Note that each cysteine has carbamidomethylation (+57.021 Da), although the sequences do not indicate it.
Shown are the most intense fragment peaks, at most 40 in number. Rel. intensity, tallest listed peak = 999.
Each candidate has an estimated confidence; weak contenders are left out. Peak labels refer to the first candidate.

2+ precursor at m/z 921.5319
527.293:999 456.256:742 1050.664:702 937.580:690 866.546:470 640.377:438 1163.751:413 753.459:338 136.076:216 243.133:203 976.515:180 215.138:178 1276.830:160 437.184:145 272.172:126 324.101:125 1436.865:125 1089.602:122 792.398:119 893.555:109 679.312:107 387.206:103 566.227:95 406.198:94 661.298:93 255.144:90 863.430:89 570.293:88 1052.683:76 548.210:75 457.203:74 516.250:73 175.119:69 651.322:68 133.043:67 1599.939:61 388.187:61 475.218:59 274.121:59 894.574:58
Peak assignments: y1 +R (175.119), y2 +P (272.172), y4 +PS (456.256), y5 +A (527.293), y6 +L (640.377), y7 +L (753.459), y8 +L (866.546), y9 +A (937.580), y10 +L (1050.664), y11 +L (1163.751), y12 +L (1276.830), y13 +C (1436.865), y14 +Y (1599.939), b2 +EL (243.133), b3 +Y (406.198), b4 +C (566.227), b5 +L (679.312), b6 +L (792.398), b8 +LA (976.515), b9 +L (1089.602), y2-NH3 (255.144), b3-H2O (388.187), b4-H2O (548.210), b5-H2O (661.298), a2 (215.138), a5 (651.322), internal CL (274.121), internal YC (324.101), internal CLL (387.206), internal LYC (437.184), immonium C(cam) (133.043), immonium Y (136.076)
Assignment: ELYCLLLALLLAPSPR - near certain
PTMs: only the fixed ones
Theoretical neutral mass: 1841.0485 Da
Intensity explained: 92%
Bonds covered: 13 of 15
From protein: Proline-, glutamic acid- and leucine-rich protein 1 (PELP1, Q8IZL8)
Residues: 578-593
Observed mass: 1841.049 Da
Order not fixed by the main ion series: E1-L2, P13-S14

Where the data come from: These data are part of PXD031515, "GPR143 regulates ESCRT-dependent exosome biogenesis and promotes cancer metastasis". The sample derives from Homo sapiens. The instrument used was Q Exactive.